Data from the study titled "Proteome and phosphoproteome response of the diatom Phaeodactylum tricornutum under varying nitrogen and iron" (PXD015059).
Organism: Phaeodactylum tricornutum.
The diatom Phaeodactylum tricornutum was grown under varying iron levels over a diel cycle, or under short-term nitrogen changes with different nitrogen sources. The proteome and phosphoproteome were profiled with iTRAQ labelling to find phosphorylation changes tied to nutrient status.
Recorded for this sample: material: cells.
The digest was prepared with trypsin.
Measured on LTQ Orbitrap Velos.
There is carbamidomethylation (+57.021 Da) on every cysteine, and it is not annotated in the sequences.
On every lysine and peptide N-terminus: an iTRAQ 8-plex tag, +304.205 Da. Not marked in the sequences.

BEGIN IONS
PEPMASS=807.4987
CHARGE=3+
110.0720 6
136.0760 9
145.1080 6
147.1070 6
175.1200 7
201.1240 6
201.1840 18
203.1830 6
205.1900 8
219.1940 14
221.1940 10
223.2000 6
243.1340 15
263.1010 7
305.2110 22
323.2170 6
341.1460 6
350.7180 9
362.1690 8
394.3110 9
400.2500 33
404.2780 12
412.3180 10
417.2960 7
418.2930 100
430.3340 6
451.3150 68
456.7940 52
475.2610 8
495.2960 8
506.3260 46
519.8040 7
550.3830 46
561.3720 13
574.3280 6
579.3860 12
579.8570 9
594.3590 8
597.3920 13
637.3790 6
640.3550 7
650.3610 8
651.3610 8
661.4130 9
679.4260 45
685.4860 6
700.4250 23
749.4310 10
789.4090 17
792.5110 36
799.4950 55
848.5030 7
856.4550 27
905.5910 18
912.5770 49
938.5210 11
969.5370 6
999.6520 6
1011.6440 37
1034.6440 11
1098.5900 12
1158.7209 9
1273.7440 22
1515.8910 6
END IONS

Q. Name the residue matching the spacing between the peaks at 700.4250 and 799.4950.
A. The distance between the peaks is 99.0700, which fits the residue mass of valine (V), 99.0684.

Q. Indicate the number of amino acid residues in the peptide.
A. 17 residues.

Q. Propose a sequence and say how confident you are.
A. IPGGAVLVFDLELLEVK
Assignment confidence: high

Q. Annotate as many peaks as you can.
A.
mz,ion
451.3150,y1
550.3830,y2
679.4260,y3
792.5110,y4
905.5910,y5
1034.6440,y6
418.2930,b1
700.4250,b5
799.4950,b6
912.5770,b7
1011.6440,b8
1158.7209,b9
1273.7440,b10
661.4130,y3-H2O
243.1340,internal LE
263.1010,internal FD
362.1690,internal VFD
305.2110,intact tag

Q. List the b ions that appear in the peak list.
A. b1, b5, b6, b7, b8, b9 and b10.

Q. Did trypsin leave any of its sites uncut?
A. Missed cleavages: none.

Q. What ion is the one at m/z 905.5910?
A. m/z 905.5910 is due to y5, that is, the last 5 residues (LLEVK), charge 1+.